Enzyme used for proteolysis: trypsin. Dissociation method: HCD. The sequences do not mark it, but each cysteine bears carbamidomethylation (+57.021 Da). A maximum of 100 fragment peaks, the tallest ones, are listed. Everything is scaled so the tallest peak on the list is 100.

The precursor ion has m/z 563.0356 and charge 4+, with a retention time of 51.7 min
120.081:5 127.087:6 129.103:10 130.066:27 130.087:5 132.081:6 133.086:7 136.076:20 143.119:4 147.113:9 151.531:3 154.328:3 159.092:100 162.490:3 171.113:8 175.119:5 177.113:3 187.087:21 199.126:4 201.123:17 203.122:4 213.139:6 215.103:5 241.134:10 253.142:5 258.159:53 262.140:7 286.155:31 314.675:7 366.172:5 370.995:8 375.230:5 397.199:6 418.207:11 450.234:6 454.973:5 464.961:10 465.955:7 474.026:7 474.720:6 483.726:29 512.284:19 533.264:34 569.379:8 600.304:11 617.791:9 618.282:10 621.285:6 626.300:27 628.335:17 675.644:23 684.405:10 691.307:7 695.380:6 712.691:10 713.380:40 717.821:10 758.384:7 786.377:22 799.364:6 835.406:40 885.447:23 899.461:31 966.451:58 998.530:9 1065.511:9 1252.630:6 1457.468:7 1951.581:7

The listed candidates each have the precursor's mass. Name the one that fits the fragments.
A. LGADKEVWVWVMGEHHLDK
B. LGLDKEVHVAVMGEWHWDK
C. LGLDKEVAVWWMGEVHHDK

A, peptide LGADKEVWVWVMGEHHLDK. Compare the matched b and y ions: 17 for A, 4 for B and 4 for C.

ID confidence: 99%
Peak assignments:
147.113 → y1
262.140 → y2
375.230 → y3
512.284 → y4
835.406 → y7
418.207 → y7++
966.451 → y8
483.726 → y8++
1065.511 → y9
533.264 → y9++
626.300 → y10++
712.691 → y18+++
171.113 → b2
713.380 → b7
899.461 → b8
450.234 → b8++
998.530 → b9
129.103 → y1-H2O
130.087 → y1-NH3
474.720 → y8-H2O++
617.791 → y10-NH3++
695.380 → b7-H2O
143.119 → a2
258.159 → int. VW-CO
286.155 → int. VW
159.092 → imm. W